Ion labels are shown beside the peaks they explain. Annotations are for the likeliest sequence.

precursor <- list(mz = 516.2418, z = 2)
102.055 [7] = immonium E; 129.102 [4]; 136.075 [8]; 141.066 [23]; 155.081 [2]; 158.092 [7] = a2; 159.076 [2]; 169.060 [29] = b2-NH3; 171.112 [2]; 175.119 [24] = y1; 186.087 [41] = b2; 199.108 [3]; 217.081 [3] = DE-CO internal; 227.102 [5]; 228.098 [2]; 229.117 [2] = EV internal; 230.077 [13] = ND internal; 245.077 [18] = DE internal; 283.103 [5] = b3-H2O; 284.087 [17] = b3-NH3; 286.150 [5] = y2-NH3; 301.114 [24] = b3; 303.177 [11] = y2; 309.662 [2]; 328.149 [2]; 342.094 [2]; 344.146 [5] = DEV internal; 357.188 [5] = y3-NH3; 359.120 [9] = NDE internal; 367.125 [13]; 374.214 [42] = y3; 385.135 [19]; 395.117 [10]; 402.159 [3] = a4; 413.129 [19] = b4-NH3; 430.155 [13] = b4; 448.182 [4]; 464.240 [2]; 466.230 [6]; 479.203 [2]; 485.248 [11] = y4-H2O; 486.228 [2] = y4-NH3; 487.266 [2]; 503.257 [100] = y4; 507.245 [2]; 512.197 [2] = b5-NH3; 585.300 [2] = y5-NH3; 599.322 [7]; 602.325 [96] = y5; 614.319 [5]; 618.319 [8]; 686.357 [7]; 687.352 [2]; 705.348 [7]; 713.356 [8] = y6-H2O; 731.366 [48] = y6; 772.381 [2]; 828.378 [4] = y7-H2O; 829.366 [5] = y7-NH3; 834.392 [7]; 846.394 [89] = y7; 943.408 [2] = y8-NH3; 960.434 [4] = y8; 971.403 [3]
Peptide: ANDEVEAQR
Probability correct: 99%
Mods: none
Molecular formula: C40H66N14O18
Theoretical neutral mass: 1030.4680 Da
Bond coverage: 8 of 8

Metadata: The specimen is from Toxoplasma gondii RH. The study sought to identify conoid-associated proteins in Toxoplasma gondii tachyzoites by proximity biotinylation (BioID). Three apical bait proteins (SAS6L, RNG2, MORN3) were fused to the biotin ligase BirA*, and streptavidin-enriched proteins were compared with those from the untagged parental line by label-free spectral counting. Sample conditions: strain: RH Δku80 TATi; material: tachyzoites; treatment: biotin; dose: 150 µM; time: 24 h; medium: ED1 medium in human foreskin fibroblasts; extract: streptavidin pulldown. Protease: trypsin. Which instrument? Q Exactive.